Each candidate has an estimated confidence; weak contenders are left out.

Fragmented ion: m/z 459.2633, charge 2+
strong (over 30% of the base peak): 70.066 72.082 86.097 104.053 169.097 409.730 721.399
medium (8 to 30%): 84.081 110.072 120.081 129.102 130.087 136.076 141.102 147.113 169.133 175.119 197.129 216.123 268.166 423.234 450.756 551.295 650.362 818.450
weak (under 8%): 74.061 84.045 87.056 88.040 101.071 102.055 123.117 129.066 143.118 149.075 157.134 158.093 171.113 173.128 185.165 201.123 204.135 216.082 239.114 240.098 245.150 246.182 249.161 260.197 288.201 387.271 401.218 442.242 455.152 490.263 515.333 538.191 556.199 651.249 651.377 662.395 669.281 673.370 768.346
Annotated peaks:
175.119  y1 +R
423.234  y3 +TF
551.295  y4 +Q
650.362  y5 +V
721.399  y6 +A
818.450  y7 +P
409.730  y7++
197.129  b2 +VP
268.166  b3 +A
158.093  y1-NH3
401.218  y7-NH3++
169.133  a2
141.102  internal PA-CO
143.118  internal AV-CO
169.097  internal PA
171.113  internal AV
70.066  immonium P
72.082  immonium V
74.061  immonium T
84.045  immonium Q-NH3
101.071  immonium Q
120.081  immonium F
Ranked matches:
1) VPAVQTFR	confident, 99%
Mods: none | Molecular formula: C42H68N12O11 | Theoretical neutral mass: 916.5131 Da | Mass error: -1.1 ppm | Matched intensity: 60% | From protein: peptidylprolyl isomerase (Esi_0201_0031, D8LI28) | Position in protein: 333-340 | Observed mass: 916.512 Da | Order not fixed by the main ion series: T6-F7

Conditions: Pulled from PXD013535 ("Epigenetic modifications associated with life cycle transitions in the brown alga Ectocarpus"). Organism: Ectocarpus siliculosus. Sample details: strain: Ec32; material: histones from isolated nuclei; extract: acid-extracted histones, SDS-PAGE gel band, protease digest. Digestion: trypsin. Instrument: Q Exactive HF-X; fragmentation: HCD.